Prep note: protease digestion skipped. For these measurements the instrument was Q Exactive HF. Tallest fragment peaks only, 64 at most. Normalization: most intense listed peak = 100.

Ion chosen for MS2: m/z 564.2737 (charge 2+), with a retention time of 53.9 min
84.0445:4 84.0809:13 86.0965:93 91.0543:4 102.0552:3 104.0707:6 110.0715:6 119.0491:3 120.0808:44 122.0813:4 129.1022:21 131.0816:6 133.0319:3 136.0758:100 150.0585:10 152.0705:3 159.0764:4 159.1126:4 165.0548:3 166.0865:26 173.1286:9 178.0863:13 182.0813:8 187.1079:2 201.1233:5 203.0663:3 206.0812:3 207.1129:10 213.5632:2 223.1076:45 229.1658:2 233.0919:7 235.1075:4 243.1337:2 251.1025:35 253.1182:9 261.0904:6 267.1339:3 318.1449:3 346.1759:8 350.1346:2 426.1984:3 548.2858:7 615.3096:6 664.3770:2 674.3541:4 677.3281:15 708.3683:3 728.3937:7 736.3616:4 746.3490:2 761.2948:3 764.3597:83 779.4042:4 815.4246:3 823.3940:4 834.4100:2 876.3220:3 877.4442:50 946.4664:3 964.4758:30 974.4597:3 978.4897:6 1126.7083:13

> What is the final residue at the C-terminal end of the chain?
Methionine, M.

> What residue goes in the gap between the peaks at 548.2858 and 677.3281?
The gap is 129.0423, which matches glutamate (E), residue mass 129.0426.

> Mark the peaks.
150.0585: y1 | 548.2858: y4 | 677.3281: y5 | 764.3597: y6 | 877.4442: y7 | 964.4758: y8 | 251.1025: b2 | 736.3616: b6 | 978.4897: b8 | 261.0904: y2-H2O | 746.3490: y6-H2O | 946.4664: y8-H2O | 233.0919: b2-H2O | 346.1759: b3-H2O | 223.1076: a2 | 708.3683: a6 | 173.1286: int. SI-CO | 201.1233: int. SI | 243.1337: int. LE | 84.0445: imm E-H2O | 86.0965: imm L/I | 102.0552: imm E | 136.0758: imm Y

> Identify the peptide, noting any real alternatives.
YSISERLEM (99%)

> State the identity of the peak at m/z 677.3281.
Peak at m/z 677.3281, assigned y5: the last 5 residues (ERLEM), charge 1+.

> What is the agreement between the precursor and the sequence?
0.0 ppm, based on a calculated m/z of 564.2737.